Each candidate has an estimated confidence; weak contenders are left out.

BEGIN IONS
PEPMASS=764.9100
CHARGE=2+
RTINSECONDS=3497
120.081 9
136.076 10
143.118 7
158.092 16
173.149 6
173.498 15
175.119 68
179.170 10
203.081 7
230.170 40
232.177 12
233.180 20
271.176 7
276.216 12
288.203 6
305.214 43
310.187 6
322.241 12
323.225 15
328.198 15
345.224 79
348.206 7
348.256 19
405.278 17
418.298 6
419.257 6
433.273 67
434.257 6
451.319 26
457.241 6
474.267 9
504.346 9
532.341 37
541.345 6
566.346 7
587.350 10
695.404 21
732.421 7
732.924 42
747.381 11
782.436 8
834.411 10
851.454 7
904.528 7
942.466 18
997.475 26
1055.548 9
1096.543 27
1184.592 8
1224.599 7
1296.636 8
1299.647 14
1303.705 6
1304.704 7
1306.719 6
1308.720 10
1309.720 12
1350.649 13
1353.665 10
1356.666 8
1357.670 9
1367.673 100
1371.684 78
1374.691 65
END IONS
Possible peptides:
1. [+304.2071]-QVYSC[+57.0215]LEGLR | secure
Mods: a TMTpro tag on the N-terminus and carbamidomethylation on C5 | Chemical formula: C60[13C]7H110N16[15N]2O20S | Calculated mass: 1527.8040 Da | Precursor mass error: +0.9 ppm | Backbone bonds with an ion: 9 of 9
Peak annotations:
* 136.076 = immonium Y
* 158.092 = y1-NH3
* 175.119 = y1
* 271.176 = y2-NH3
* 288.203 = y2
* 305.214 = whole tag
* 328.198 = y3-NH3
* 345.224 = y3
* 405.278 = a1
* 433.273 = b1
* 457.241 = y4-NH3
* 474.267 = y4
* 504.346 = a2
* 532.341 = b2
* 587.350 = y5
* 695.404 = b3
* 747.381 = y6
* 782.436 = b4
* 834.411 = y7
* 942.466 = b5
* 997.475 = y8
* 1055.548 = b6
* 1096.543 = y9
* 1184.592 = b7

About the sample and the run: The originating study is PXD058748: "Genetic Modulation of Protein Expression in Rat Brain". The sample derives from Rattus norvegicus. Sample details: material: whole brain. Protease used: trypsin. Spectra from Orbitrap Fusion, fragmentation method HCD.